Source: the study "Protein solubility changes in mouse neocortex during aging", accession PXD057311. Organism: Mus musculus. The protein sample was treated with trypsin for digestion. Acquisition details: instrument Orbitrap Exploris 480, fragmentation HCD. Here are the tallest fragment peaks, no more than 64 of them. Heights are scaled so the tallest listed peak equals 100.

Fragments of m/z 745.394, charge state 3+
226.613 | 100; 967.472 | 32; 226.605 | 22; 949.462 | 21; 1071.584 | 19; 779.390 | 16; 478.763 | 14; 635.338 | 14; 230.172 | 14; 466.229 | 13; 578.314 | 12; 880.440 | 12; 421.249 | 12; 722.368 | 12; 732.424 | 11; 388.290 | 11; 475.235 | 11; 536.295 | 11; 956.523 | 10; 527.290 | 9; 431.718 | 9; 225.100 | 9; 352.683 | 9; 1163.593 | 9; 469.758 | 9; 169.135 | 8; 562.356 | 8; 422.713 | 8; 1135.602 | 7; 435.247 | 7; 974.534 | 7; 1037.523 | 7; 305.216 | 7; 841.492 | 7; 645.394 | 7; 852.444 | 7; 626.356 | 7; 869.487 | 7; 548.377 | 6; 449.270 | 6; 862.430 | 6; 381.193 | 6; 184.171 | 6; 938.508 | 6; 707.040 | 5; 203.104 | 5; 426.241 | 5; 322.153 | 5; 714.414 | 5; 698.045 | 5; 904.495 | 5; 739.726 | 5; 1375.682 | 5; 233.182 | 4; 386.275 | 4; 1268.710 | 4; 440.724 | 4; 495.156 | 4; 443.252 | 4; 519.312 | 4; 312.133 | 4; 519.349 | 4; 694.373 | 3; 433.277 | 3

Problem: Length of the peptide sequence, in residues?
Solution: 17 amino acid residues.

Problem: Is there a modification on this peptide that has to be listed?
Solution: Yes. The peptide carries the following: a TMTpro tag on the N-terminus and a TMTpro tag on K13.

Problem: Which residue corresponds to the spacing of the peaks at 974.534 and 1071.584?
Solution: The spacing of 97.050 matches proline (P), whose residue mass is 97.053.

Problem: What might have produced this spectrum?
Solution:
1. (tmtpro)-GSEGSGTSPVPDK(tmtpro)SHSP (99%)

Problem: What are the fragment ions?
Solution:
ion	m/z
y2	203.104
y6	974.534
y7	1071.584
y7^2	536.295
b2	449.270
b3	578.314
b4	635.338
b5	722.368
b6	779.390
b7	880.440
b8	967.472
b10	1163.593
b12	1375.682
b13^2	904.495
y3-18	322.153
y5-18	841.492
y5-18^2	421.249
y6-18	956.523
y6-18^2	478.763
y7-18^2	527.290
b7-18	862.430
b8-18	949.462
a5	694.373
a7	852.444
a10	1135.602
prec-17^3	739.726
internal SHS	312.133
internal PDK(tmtpro)	645.394
internal PDK(tmtpro)S	732.424
internal PDK(tmtpro)SH	869.487
whole tag	305.216

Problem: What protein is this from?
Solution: Small ribosomal subunit protein uS2m (Mrps2, Q924T2), residues 275 to 291.

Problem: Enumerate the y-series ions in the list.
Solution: y2, y6 and y7.

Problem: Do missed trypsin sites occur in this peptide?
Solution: The missed-cleavage count is 1, with no cut after K13.

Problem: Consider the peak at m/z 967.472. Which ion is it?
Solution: Peak at m/z 967.472, assigned b8: the first 8 residues (GSEGSGTS), charge 1+.